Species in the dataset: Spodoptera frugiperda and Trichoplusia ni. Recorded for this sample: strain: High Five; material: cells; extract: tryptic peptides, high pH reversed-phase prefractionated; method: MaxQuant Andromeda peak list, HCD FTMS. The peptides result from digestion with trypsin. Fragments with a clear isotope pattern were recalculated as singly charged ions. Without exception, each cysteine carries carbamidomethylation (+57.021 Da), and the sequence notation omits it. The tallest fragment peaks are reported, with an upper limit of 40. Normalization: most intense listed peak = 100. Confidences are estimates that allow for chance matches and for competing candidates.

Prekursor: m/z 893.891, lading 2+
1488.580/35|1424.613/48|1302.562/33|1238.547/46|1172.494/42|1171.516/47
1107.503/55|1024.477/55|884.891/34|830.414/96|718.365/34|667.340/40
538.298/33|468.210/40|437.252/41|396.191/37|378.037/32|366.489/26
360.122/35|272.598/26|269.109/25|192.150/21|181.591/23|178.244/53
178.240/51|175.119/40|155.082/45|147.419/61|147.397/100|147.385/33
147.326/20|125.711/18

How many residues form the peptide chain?
The peptide is 15 residues long.

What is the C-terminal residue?
Arginine, i.e. R.

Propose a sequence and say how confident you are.
QAVDAMM(ox)DNQETYVR
Reliability: fairly confident

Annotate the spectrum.
* 175.119 = y1
* 396.191 = b4-18
* 437.252 = y3
* 468.210 = b5-17
* 538.298 = y4
* 667.340 = y5
* 884.891 = prec-18(2+)
* 1024.477 = y8
* 1107.503 = y9-64
* 1171.516 = y9
* 1238.547 = y10-64
* 1302.562 = y10
* 1424.613 = y12-64
* 1488.580 = y12

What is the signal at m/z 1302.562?
m/z 1302.562 is identified as y10, representing the last 10 residues (MMDNQETYVR), charge 1+.

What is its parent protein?
Uncharacterized protein LOC118268125 isoform X1 (LOC118268125, A0A9R0ECA2, Spodoptera frugiperda), residues 294 to 308 (not unique: other genes encoding it, 2).